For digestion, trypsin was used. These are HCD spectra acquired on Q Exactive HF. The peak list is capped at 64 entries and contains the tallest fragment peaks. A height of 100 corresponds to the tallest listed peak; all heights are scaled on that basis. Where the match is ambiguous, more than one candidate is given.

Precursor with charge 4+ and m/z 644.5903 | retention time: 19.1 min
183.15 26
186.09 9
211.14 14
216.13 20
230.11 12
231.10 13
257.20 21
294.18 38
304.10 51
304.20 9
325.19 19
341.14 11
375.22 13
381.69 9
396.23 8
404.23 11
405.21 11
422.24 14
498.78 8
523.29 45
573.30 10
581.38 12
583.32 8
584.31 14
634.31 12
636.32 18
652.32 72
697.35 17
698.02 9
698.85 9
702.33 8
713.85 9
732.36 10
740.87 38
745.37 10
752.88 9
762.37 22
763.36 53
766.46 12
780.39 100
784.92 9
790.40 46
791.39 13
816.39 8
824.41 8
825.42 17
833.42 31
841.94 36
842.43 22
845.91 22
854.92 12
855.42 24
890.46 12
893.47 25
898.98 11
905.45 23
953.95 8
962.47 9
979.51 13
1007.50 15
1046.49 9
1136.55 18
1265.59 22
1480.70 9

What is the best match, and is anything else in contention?
KKPINANTEVSKEENIQETQFK (prob. 99%)

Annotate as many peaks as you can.
internal-PI-CO 183.15; internal-NA 186.09; internal-PI 211.14; internal-SK 216.13; internal-TQ 230.11; internal-TE 231.10; b2 257.20; y2 294.18; internal-PIN 325.19; b7-NH3 2+ 375.22; y6-H2O 2+ 381.69; internal-PINA 396.23; y3-H2O 404.23; y3-NH3 405.21; y3 422.24; b9 2+ 498.78; y4 523.29; b5 581.38; b11-NH3 2+ 583.32; y5-H2O 634.31; y5 652.32; y11 2+ 697.35; y12-NH3 2+ 732.36; y12 2+ 740.87; y6-H2O 762.37; y6-NH3 763.36; b7 766.46; y6 780.39; b14 2+ 784.92; y13 2+ 790.40; b15-NH3 2+ 833.42; b15 2+ 841.94; y14-H2O 2+ 845.91; y14 2+ 854.92; y14 2+ 13C 855.42; y7 893.47; y15 2+ 905.45; y16-NH3 2+ 953.95; y16 2+ 962.47; b9-NH3 979.51; y8 1007.50; y18-NH3 2+ 1046.49; y9 1136.55; y10 1265.59; y12 1480.70

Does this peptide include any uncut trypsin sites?
2, C-terminal to K1 and K12.

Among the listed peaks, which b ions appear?
b2, b5, b7, b9, b14 and b15.

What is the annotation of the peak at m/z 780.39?
m/z 780.39 is assigned as y6, that is, the last 6 residues (QETQFK), charge 1+.

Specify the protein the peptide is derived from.
Uncharacterized protein (PMEA_00008413, A0AAU9WNB8, Pocillopora meandrina), residues 642 to 663.